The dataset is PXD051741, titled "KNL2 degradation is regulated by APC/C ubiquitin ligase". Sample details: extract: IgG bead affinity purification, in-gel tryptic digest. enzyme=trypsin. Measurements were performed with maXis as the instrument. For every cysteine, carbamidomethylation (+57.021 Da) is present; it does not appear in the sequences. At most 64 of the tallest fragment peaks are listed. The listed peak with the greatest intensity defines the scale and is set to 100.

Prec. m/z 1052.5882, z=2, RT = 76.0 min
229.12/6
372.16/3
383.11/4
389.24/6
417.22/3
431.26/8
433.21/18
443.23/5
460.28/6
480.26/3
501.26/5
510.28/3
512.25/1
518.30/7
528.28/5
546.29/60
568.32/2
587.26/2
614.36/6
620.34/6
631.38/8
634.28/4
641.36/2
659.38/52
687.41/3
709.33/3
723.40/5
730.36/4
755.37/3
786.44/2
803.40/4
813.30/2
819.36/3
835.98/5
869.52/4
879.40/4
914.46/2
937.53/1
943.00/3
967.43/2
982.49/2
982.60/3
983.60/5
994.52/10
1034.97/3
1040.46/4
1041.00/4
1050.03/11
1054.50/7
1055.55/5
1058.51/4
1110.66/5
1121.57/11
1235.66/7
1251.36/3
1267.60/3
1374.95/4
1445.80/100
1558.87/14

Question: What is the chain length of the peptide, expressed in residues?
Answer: 19 residues in total.

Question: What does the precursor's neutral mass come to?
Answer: In daltons, 2103.162, from (m/z − 1.00728) × 2.

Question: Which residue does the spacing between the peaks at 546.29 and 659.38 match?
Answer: For a gap of 113.09, the match is leucine or isoleucine (L/I), with residue mass 113.08.

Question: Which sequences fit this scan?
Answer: LDGFIIPILQGSYQVAELK
Confidence: 99%

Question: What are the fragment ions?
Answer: y13+ 1445.80; b5+ 546.29; b6+ 659.38; b4+ 433.21; y14+ 1558.87; y9+ 994.52; a6+ 631.38; GFII internal 431.26; a5+ 518.30; y11+ 1235.66; y4+ 460.28; y3+ 389.24; b2+ 229.12; b5-H2O+ 528.28; b10+ 1110.66; y13++ 723.40; b8+ 869.52; b9+ 982.60; y6+ 687.41; b6-H2O+ 641.36